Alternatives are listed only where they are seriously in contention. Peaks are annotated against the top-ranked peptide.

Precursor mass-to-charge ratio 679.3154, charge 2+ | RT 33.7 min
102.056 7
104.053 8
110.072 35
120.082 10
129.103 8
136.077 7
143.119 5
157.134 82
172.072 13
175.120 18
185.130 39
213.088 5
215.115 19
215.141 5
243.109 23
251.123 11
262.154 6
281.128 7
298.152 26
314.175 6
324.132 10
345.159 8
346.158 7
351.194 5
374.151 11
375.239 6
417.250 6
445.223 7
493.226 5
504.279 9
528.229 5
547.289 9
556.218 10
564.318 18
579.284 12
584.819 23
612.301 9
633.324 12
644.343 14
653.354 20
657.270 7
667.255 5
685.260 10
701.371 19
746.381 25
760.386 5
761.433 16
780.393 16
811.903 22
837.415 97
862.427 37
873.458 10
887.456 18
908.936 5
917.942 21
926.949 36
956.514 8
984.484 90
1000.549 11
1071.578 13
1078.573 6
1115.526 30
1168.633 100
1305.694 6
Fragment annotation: y1 at 175.120, y2 at 262.154, y3 at 375.239, y4 at 504.279, y5 at 633.324, y6 at 780.393, y7 at 837.415, y8 at 984.484, y9 at 1115.526, b3 at 172.072, b4 at 243.109, b5 at 374.151, a4 at 215.115, a5 at 346.158, immonium E at 102.056, immonium M at 104.053, immonium F at 120.082
Candidates:
* GGGAMFGFEEISR, confident
PTMs: none
Chemical formula: C59H88N16O19S
Share of listed intensity explained: 33%
Backbone bonds with an ion: 10 of 12
Order taken from the database: none
Probable second peptide in the scan: ALETMGEHPALWHFLER (3+, m/z 679.68): b2 at 185.130, b3 at 314.175, y3 at 417.250, y4 at 564.318, y6 at 887.456, y8 at 1071.578, y9 at 1168.633, y10 at 1305.694

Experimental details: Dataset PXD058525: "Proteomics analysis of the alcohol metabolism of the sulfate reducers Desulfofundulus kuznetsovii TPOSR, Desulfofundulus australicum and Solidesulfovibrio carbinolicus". Proteolytic enzyme: trypsin. The fragmentation method was HCD, and the measurements were made on Orbitrap Exploris 480.